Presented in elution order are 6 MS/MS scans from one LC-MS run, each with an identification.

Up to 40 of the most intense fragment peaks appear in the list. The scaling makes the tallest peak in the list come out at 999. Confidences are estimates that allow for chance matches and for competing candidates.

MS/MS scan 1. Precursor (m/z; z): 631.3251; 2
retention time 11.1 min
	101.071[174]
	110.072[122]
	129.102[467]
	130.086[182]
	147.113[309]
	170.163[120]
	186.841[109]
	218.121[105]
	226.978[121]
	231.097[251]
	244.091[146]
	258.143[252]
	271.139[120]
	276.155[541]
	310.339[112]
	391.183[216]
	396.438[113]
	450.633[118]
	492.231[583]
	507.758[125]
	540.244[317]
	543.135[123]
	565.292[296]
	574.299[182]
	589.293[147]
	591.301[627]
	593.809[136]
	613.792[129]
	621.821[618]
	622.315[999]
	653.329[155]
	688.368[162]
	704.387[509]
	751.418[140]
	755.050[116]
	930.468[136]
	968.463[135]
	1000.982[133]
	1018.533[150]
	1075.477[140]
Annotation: 622.315 -> precursor-17^2; 591.301 -> y5; 621.821 -> precursor-18^2; 492.231 -> y4; 276.155 -> y2; 704.387 -> y6; 129.102 -> y1-18; 540.244 -> b4-17; 147.113 -> y1; 258.143 -> y2-18; 391.183 -> y3; 130.086 -> y1-17; 101.071 -> a1; 653.329 -> b5-17; 244.091 -> b2; 751.418 -> b6-18; 968.463 -> b8-17
ID: QDAK[GG]IVTDEK selected as M+1
Estimated confidence: 99%
Other possibilities: none in contention
Calculated mass: 1259.6357 Da | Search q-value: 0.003 | Order not fixed by the main ion series: Q1-D2, A3-K4

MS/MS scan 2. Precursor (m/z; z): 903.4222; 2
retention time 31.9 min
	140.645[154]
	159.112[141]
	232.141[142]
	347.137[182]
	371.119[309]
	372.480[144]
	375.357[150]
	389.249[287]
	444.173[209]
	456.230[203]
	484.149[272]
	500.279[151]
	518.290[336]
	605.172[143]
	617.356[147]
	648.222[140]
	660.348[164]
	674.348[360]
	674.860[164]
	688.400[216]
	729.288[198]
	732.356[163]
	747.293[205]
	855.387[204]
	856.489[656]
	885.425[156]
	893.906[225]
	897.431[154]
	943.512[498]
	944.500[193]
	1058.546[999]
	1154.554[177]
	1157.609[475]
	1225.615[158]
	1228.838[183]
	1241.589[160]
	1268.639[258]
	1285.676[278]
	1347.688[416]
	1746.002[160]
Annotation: 1058.546 -> y9; 856.489 -> y7; 943.512 -> y8; 1157.609 -> y10; 518.290 -> y3; 371.119 -> b4-18; 389.249 -> y2; 1285.676 -> y11; 1268.639 -> y11-17; 893.906 -> precursor-18^2; 688.400 -> y5; 747.293 -> b7; 729.288 -> b7-18; 347.137 -> int SMQ; 500.279 -> y3-18; 617.356 -> y4; 648.222 -> b6
ID: EGDSMQVDSPAAVEK[GG]K selected as M+1
Estimated confidence: 95%
Other possibilities: none in contention
Calculated mass: 1803.8309 Da | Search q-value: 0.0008 | Order not fixed by the main ion series: E1-M5, P10-A11, K15-K16

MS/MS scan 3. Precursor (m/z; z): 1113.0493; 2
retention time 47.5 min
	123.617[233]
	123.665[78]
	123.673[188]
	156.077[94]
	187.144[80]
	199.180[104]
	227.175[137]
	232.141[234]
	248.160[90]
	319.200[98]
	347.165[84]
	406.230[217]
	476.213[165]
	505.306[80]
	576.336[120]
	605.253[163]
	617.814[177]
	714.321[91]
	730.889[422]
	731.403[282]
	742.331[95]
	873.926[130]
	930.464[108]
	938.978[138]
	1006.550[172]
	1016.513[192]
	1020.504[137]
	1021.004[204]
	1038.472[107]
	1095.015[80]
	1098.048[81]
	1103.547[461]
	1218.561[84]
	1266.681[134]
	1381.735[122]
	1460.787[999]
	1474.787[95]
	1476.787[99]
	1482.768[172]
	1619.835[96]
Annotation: 1103.547 -> precursor-18^2; 406.230 -> y4; 1021.004 -> y17^2 13C; 1482.768 -> y13; 1006.550 -> y9; 476.213 -> b4; 605.253 -> b5; 938.978 -> y16^2; 1020.504 -> y17^2; 1266.681 -> y11; 1381.735 -> y12; 576.336 -> y6; 930.464 -> y16-17^2; 319.200 -> y3; 1619.835 -> y14; 248.160 -> y2; 1218.561 -> b10; 505.306 -> y5
ID: SPYQEHTDFLSTK[GG]AVSATK selected as M+1
Estimated confidence: 99%
Other possibilities: none in contention
Calculated mass: 2223.0808 Da | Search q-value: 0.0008 | Order not fixed by the main ion series: S1-P2, F9-L10, S11-K13, T18-K19

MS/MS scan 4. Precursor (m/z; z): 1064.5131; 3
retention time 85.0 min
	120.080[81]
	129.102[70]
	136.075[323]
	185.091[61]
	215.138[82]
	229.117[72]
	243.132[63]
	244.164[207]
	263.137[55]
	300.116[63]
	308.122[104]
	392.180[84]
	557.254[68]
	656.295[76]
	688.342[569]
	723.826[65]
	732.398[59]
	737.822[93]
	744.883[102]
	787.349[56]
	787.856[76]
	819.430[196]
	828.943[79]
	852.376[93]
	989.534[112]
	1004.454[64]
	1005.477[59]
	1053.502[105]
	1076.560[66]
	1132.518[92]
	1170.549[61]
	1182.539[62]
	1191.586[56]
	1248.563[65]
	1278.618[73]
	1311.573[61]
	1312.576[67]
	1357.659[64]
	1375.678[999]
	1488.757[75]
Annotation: 1375.678 -> y13; 688.342 -> y13^2; 136.075 -> immonium Y; 244.164 -> y2; 819.430 -> y7; 989.534 -> y9; 1053.502 -> b8; 308.122 -> b3; 744.883 -> y14^2; 737.822 -> b11^2; 392.180 -> int EYV; 215.138 -> int LE-28; 120.080 -> immonium F; 656.295 -> b10^2; 787.856 -> b12^2 13C; 1488.757 -> y14; 1278.618 -> y12; 229.117 -> int VE; 129.102 -> y1-18; 557.254 -> int PSDSGI; 1312.576 -> b10 13C; 1076.560 -> y10; 1357.659 -> y13-18; 243.132 -> int LE; 300.116 -> int PSD; 1182.539 -> b9; 1311.573 -> b10; 185.091 -> int PS; 732.398 -> y6; 787.349 -> b12^2; 1191.586 -> y11; 263.137 -> int YV
ID: SGYFNEK[GG]LEEYVEIPSDSGISFNVQPK selected as M+1
Estimated confidence: 99%
Other possibilities: none in contention
Calculated mass: 3189.5142 Da | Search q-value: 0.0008 | Order not fixed by the main ion series: S1-Y3, F4-L8, G19-I20, F22-Q25, P26-K27

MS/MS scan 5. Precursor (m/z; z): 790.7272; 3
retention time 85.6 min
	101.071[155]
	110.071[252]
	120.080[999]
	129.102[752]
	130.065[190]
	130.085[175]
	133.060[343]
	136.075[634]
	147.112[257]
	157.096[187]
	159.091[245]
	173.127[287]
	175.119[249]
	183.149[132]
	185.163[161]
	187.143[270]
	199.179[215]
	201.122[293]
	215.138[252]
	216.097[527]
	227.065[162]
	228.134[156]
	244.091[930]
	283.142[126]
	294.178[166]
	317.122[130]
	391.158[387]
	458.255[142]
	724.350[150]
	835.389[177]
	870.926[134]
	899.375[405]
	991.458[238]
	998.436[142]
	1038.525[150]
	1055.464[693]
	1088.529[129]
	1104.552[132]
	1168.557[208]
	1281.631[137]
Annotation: 120.080 -> immonium F; 244.091 -> b2; 129.102 -> y1-18; 1055.464 -> y9; 216.097 -> a2; 899.375 -> y7; 391.158 -> b3; 147.112 -> y1; 1168.557 -> y10; 157.096 -> int GV; 130.085 -> y1-17; 294.178 -> y2; 227.065 -> b2-17; 101.071 -> immonium Q; 998.436 -> y8; 1281.631 -> y11; 1104.552 -> y10-64; 1088.529 -> b8
ID: DQFLDQK[GG]VLLGVDDM[Oxidation]DIFK selected as M+1
Estimated confidence: 99%
Other possibilities: none in contention
Calculated mass: 2368.1621 Da | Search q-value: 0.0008 | Protein: Alpha,alpha-trehalose-phosphate synthase [UDP-forming] 5 (TPS5, O23617) | Order not fixed by the main ion series: D1-Q2, L4-V8, D13-I17

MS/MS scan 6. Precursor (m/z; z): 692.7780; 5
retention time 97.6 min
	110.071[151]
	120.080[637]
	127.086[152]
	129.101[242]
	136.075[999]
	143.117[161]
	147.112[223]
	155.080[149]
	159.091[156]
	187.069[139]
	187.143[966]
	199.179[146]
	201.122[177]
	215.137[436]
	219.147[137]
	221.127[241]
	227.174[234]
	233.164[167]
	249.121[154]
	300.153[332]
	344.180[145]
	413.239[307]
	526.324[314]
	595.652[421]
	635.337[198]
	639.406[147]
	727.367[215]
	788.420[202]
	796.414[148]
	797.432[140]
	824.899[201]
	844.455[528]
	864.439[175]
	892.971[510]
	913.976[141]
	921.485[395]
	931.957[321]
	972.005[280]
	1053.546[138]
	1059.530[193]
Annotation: 136.075 -> immonium Y; 120.080 -> immonium F; 844.455 -> y14^2; 892.971 -> y15^2; 595.652 -> y15^3; 921.485 -> y16^2; 300.153 -> b3; 526.324 -> b5; 413.239 -> b4; 972.005 -> y17^2; 129.101 -> y1-18; 221.127 -> int TF-28; 227.174 -> int LL; 147.112 -> y1; 201.122 -> int LS; 249.121 -> int TF; 127.086 -> int GP-28; 110.071 -> immonium H; 155.080 -> int GP; 639.406 -> b6; 199.179 -> int LL-28; 187.069 -> b2; 1053.546 -> y18^2
ID: ADLLILLSDVEGLYTGPPSDSTSK[GG]LIHTFIK selected as M+2
Estimated confidence: 85%
Other possibilities: another sequence or form 15%
Calculated mass: 3456.8392 Da | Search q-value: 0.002 | Order not fixed by the main ion series: A1-D2, L7-L13, P18-I30

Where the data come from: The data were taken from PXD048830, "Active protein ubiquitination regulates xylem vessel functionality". Sample: Arabidopsis thaliana. Recorded for this sample: material: seedling; treatment: dexamethasone (DEX); dose: 10 uM; time: 6 h; medium: Murashige and Skoog medium; extract: ubiquitin remnant (K-ε-GG) peptide immunoprecipitation. Cleavage enzyme: trypsin. Precursors were fragmented using HCD; instrument: Q Exactive Plus.